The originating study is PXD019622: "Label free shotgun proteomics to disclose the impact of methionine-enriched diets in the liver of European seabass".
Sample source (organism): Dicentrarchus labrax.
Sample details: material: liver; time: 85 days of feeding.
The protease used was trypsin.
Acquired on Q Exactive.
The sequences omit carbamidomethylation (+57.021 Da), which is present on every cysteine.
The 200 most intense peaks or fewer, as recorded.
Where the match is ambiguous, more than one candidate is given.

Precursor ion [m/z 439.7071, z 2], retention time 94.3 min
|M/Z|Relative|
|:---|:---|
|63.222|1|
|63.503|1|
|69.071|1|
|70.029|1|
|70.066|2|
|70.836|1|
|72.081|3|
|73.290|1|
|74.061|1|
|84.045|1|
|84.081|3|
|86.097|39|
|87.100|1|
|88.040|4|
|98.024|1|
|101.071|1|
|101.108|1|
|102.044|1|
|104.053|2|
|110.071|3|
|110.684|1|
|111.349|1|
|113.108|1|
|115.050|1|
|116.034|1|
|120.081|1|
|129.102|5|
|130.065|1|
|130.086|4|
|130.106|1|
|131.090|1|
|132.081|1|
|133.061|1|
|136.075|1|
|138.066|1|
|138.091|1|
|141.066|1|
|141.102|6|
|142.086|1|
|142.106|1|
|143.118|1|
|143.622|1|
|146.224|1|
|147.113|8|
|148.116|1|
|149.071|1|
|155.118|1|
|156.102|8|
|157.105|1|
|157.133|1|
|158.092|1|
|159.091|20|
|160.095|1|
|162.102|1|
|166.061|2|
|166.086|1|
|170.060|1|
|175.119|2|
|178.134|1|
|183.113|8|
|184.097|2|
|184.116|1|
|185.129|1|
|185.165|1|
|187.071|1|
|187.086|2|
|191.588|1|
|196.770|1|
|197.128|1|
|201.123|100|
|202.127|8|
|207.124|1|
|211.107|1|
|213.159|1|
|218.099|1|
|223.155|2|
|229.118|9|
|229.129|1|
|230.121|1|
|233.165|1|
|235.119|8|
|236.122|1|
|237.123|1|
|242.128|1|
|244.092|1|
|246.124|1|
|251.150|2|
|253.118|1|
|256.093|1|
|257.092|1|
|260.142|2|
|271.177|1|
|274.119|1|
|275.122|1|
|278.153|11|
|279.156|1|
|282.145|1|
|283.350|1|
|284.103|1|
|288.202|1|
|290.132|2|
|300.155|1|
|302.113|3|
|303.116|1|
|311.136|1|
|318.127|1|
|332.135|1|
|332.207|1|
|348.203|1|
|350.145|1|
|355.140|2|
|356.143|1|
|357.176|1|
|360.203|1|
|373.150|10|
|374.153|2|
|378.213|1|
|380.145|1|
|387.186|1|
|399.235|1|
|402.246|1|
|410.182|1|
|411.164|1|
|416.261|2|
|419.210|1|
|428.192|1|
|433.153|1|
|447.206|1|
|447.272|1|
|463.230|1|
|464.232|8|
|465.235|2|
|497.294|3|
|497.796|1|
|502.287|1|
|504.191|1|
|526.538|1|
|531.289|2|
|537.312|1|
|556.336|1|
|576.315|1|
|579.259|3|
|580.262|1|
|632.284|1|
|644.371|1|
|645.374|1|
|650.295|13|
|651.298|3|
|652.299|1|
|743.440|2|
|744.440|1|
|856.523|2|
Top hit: DIADWMK
Reliability: 0.99
Mods: none | Formula: C39H59N9O12S | Calculated mass: 877.4004 Da | Mass error: -0.8 ppm | Matched intensity: 73% | Bonds covered: 5 of 6 | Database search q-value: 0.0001 | Organism: Dicentrarchus labrax | Observed mass: 877.400 Da | Order not fixed by the main ion series: D1-I2
Matched peaks:
- imm K-NH3, 84.08
- imm L/I, 86.10
- imm L/I 13C, 87.10
- a1, 88.04
- imm K, 101.11
- imm M, 104.05
- y1-H2O, 129.10
- y1-NH3, 130.09
- y1-H2O 13C, 130.11
- y1-NH3 13C, 131.09
- y1, 147.11
- y1 13C, 148.12
- internal IA-CO, 157.13
- imm W, 159.09
- imm W 13C, 160.10
- internal IA, 185.13
- internal AD, 187.07
- a2, 201.12
- a2 13C, 202.13
- b2-H2O, 211.11
- b2, 229.12
- b2 13C, 230.12
- y2-H2O, 260.14
- internal DW-CO, 274.12
- internal DW-CO 13C, 275.12
- y2, 278.15
- y2 13C, 279.16
- b3-H2O, 282.15
- y4^2, 290.13
- b3, 300.16
- internal DW, 302.11
- internal DW 13C, 303.12
- internal WM, 318.13
- internal ADW, 373.15
- internal ADW 13C, 374.15
- internal DWM, 433.15
- y3-NH3, 447.21
- y3, 464.23
- y3 13C, 465.24
- internal ADWM, 504.19
- y4, 579.26
- y4 13C, 580.26
- y5-H2O, 632.28
- y5, 650.30
- y5 13C, 651.30
- y5 13C2, 652.30
Probably mixed in: LDPHLVLDQLR [z=3] - y1 175.12, y2 288.20, y3 416.26, b4 463.23, y4 531.29, b5 576.32, y5 644.37, y6 743.44, y7 856.52